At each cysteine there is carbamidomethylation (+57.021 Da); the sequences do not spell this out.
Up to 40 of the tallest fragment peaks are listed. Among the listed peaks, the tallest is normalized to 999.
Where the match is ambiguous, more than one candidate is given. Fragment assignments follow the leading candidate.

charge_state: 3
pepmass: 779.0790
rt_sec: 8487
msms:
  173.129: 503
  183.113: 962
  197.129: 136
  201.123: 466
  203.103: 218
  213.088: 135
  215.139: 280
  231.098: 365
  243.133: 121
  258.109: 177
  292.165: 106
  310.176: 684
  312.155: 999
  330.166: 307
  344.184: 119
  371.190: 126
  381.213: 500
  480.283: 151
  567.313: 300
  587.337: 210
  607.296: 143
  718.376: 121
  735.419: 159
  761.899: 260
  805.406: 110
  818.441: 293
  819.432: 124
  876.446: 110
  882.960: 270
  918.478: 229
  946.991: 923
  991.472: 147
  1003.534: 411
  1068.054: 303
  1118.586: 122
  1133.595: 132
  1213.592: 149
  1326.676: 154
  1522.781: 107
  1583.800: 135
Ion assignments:
ion	m/z
y(2) +YK	310.176
y(3) +A	381.213
y(4) +V	480.283
y(5) +S	567.313
y(12)^2+	718.376
y(13) +S	1522.781
y(13)^2+	761.899
y(14)^2+ +L	818.441
y(15)^2+ +E	882.960
y(16)^2+ +A	918.478
y(17)^2+ +G	946.991
y(18)^2+ +L	1003.534
y(19)^2+ +E	1068.054
y(20)^2+ +T	1118.586
b(2) +VT	201.123
b(3) +E	330.166
y(2)-H2O	292.165
b(2)-H2O	183.113
b(3)-H2O	312.155
b(16)-NH3^2+	876.446
a(2)	173.129
internal TE-CO	203.103
internal TE-H2O	213.088
internal EL-CO	215.139
internal TE	231.098
internal EL	243.133
internal GAE	258.109
internal TEL	344.184
internal ELGA	371.190
Match: VTELGAELSNEERNLLSVAYK
Reliability: 99%
Chemical formula: C101H167N27O36; Theoretical neutral mass: 2334.2067 Da; Precursor mass error: +3.6 ppm; Cleavages seen: 13 of 20; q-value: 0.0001; Taxon: Caenorhabditis elegans; Measured neutral mass: 2334.215 Da

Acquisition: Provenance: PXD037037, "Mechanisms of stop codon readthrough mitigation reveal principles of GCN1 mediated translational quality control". Organisms in this study: Caenorhabditis elegans and Homo sapiens. The digestion used trypsin. Instrument: Q Exactive HF, HCD.